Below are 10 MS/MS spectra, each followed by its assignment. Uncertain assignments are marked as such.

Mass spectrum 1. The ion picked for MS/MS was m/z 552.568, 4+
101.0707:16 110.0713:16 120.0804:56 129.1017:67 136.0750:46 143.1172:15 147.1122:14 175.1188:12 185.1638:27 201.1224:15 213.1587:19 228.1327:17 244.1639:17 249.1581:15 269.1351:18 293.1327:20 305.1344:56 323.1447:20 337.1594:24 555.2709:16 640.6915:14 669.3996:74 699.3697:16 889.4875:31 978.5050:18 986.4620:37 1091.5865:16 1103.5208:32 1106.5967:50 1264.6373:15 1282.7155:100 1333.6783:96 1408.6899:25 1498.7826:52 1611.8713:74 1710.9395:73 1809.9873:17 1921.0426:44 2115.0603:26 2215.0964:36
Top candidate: LGVQVVITDPEKLDQIRQR
Conf.: 90%
Residues whose order the peaks leave open: L1-Q4, P10-Q18
Fragment ions: {"101.0707": "imm(Q)", "143.1172": "a2", "175.1188": "y1", "699.3697": "y11^2", "1282.7155": "y10", "1498.7826": "y12", "1611.8713": "y13", "1710.9395": "y14", "1809.9873": "y15", "1921.0426": "y16-NH3"}

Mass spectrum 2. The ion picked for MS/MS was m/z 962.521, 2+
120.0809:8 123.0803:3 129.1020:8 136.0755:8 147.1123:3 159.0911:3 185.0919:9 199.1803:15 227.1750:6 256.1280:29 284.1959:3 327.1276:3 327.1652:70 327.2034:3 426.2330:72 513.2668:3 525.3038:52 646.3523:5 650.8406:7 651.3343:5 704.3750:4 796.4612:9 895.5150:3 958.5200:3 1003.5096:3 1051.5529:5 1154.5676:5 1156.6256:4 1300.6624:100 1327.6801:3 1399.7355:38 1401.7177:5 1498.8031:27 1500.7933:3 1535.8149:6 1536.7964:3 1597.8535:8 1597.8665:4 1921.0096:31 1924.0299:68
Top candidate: (+42.01)-AAAAVVVPAEWIKNWEK
Conf.: 99%
Residues whose order the peaks leave open: A1-A2, P8-I12, K13-E16
Fragment ions: {"129.1020": "y1-H2O", "147.1123": "y1", "159.0911": "imm(W)", "185.0919": "b2", "256.1280": "b3", "327.1652": "b4", "426.2330": "b5", "525.3038": "b6", "650.8406": "y10^2", "704.3750": "y5", "1300.6624": "y10", "1399.7355": "y11", "1498.8031": "y12", "1597.8665": "y13", "1924.0299": "p"}

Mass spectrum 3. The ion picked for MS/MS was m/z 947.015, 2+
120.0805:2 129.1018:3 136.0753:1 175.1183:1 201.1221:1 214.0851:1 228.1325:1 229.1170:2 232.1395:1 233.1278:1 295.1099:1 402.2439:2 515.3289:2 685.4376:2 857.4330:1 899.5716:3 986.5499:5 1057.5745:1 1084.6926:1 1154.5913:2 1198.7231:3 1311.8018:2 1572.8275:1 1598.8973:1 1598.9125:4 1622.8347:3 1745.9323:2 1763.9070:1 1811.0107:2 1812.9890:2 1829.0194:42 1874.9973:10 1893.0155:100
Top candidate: FM(+15.99)GTELNGKTLGILGLGR
Conf.: 90%
Residues whose order the peaks leave open: G3-E5, G8-K9, T10-L11, G12-I13, G15-L16
Fragment ions: {"120.0805": "imm(F)", "175.1183": "y1", "232.1395": "y2", "295.1099": "b2", "402.2439": "y4", "515.3289": "y5", "685.4376": "y7", "899.5716": "y9", "1084.6926": "y11", "1198.7231": "y12", "1311.8018": "y13", "1598.9125": "y16", "1745.9323": "y17", "1893.0155": "p"}

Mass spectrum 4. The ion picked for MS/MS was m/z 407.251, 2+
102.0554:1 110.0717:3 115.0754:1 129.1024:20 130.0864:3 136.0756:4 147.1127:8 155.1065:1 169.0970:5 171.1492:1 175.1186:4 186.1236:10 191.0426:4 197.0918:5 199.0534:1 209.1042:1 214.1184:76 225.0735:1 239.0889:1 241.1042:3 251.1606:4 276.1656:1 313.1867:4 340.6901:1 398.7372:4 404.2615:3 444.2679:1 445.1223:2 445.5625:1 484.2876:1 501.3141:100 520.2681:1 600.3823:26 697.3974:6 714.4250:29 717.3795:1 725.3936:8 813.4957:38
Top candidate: VNVPKTR
Conf.: 99%
Residues whose order the peaks leave open: none
Fragment ions: {"175.1186": "y1", "186.1236": "a2", "197.0918": "b2-NH3", "214.1184": "b2", "251.1606": "y4^2", "276.1656": "y2", "313.1867": "b3", "398.7372": "p-NH3^2", "404.2615": "y3", "484.2876": "y4-NH3", "501.3141": "y4", "600.3823": "y5", "697.3974": "y6-NH3", "714.4250": "y6", "813.4957": "p"}

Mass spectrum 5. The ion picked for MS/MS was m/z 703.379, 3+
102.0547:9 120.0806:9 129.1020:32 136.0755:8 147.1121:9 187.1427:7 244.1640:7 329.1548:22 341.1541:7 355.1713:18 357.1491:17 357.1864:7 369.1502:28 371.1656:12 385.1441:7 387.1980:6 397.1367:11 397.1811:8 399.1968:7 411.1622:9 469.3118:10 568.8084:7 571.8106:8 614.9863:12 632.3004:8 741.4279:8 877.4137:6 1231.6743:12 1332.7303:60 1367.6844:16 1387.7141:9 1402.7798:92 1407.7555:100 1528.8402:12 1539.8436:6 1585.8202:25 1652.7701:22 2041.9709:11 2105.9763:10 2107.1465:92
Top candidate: LKNGLSQPSEEEVDIPKPK
Conf.: 60%
Fragment ions: {"102.0547": "imm(E)", "129.1020": "y1-H2O", "147.1121": "y1", "244.1640": "y2", "469.3118": "y4", "741.4279": "b7", "1367.6844": "y12"}

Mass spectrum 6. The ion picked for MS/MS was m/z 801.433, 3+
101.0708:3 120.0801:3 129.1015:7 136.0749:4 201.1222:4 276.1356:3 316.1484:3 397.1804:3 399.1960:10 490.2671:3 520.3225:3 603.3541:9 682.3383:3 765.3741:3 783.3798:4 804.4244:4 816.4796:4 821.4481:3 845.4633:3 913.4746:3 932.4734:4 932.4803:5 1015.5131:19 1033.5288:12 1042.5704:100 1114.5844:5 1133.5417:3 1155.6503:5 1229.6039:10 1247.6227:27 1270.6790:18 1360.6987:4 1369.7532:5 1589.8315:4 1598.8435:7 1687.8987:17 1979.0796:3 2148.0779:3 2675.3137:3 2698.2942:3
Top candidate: M(+15.99)KTILSNQTVDIPENVEITLK
Conf.: 99%
Residues whose order the peaks leave open: M1-K2, T3-I4, S6-N7, P13-E14, N15-K21
Fragment ions: {"101.0708": "imm(Q)", "129.1015": "y1-H2O", "201.1222": "LS internal", "276.1356": "b2", "316.1484": "TVD internal", "490.2671": "b4", "603.3541": "b5", "682.3383": "PENVEI internal", "804.4244": "b7", "816.4796": "y7", "932.4803": "b8", "1015.5131": "b9-H2O", "1033.5288": "b9", "1042.5704": "y9", "1114.5844": "b10-H2O", "1155.6503": "y10", "1229.6039": "b11-H2O", "1247.6227": "b11", "1270.6790": "y11", "1360.6987": "b12", "1369.7532": "y12", "1598.8435": "y14"}

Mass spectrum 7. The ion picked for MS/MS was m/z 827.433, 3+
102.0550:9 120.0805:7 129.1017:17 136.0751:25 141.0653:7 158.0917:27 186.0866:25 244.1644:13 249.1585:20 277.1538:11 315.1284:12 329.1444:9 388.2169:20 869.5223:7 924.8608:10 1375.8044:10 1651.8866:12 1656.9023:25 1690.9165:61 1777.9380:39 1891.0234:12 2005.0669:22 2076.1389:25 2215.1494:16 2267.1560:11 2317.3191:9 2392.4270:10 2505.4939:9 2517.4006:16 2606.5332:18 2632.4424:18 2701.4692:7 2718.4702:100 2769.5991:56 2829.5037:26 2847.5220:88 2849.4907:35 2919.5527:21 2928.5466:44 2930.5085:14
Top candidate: VNDFNLSPGTQPYKVAVYVPGSK
Conf.: 90%
Residues whose order the peaks leave open: V1-N2, P8-V19, P20-K23
Fragment ions: {"120.0805": "imm(F)", "129.1017": "y1-H2O", "136.0751": "imm(Y)", "329.1444": "b3", "388.2169": "y4", "1690.9165": "y16", "1777.9380": "y17", "1891.0234": "y18", "2005.0669": "y19", "2267.1560": "y21"}

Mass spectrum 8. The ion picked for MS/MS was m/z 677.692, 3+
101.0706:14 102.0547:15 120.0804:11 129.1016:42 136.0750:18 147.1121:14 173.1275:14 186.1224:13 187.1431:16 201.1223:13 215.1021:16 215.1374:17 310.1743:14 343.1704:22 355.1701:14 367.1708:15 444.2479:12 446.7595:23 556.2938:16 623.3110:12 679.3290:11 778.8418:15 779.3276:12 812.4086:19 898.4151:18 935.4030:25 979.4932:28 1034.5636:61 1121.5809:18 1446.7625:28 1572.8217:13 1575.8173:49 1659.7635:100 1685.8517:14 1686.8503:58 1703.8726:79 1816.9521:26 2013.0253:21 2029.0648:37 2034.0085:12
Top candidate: (+42.01)-ATLQESEVKVDGEQKLSK
Conf.: 90%
Residues whose order the peaks leave open: A1-T2, S6-S17
Fragment ions: {"101.0706": "imm(Q)", "102.0547": "imm(E)", "129.1016": "y1-H2O", "147.1121": "y1", "215.1021": "b2", "310.1743": "b3-H2O", "1446.7625": "y13", "1575.8173": "y14", "1685.8517": "y15-H2O", "1686.8503": "y15-NH3", "1703.8726": "y15", "1816.9521": "y16"}

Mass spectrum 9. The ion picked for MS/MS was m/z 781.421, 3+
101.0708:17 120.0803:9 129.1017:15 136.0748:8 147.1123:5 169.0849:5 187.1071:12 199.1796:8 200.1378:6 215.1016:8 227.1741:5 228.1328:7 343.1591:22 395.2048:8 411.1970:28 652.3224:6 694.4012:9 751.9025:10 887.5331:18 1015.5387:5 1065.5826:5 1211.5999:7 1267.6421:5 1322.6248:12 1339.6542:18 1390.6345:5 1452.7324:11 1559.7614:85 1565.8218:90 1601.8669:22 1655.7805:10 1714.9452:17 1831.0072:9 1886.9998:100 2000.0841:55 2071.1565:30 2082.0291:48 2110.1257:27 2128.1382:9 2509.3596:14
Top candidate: DVQIGDIVTVGEC(+57.02)RPLSKTVR
Conf.: 90%
Residues whose order the peaks leave open: D1-V2, G5-D6, T9-R21
Fragment ions: {"101.0708": "imm(Q)", "187.1071": "a2", "215.1016": "b2", "343.1591": "b3", "751.9025": "y13^2", "1601.8669": "y14", "1714.9452": "y15", "1886.9998": "y17", "2000.0841": "y18", "2110.1257": "y19-H2O", "2128.1382": "y19"}

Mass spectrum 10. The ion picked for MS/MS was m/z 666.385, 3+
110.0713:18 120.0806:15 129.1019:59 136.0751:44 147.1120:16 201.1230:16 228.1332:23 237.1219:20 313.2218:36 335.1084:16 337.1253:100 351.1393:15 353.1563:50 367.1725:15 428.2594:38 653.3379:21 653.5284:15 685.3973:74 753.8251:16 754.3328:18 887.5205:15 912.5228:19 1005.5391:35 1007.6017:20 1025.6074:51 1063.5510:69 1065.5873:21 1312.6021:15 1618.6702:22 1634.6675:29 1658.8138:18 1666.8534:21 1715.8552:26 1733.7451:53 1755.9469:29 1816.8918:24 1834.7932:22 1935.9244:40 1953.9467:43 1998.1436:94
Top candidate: KILQDGGLQVVEKQNLSK
Conf.: 60%
Fragment ions: {"129.1019": "y1-H2O", "147.1120": "y1", "1755.9469": "y16"}

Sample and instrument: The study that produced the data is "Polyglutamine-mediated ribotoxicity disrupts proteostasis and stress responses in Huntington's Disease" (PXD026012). Species listed for the study: Homo sapiens and Mus musculus. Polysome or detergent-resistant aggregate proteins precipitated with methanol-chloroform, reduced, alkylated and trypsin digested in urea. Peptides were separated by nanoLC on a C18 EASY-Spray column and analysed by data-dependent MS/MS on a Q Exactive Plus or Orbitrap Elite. Cleavage enzyme: trypsin. Multiply charged fragments may be listed at their singly charged m/z, since the data were charge-deconvoluted.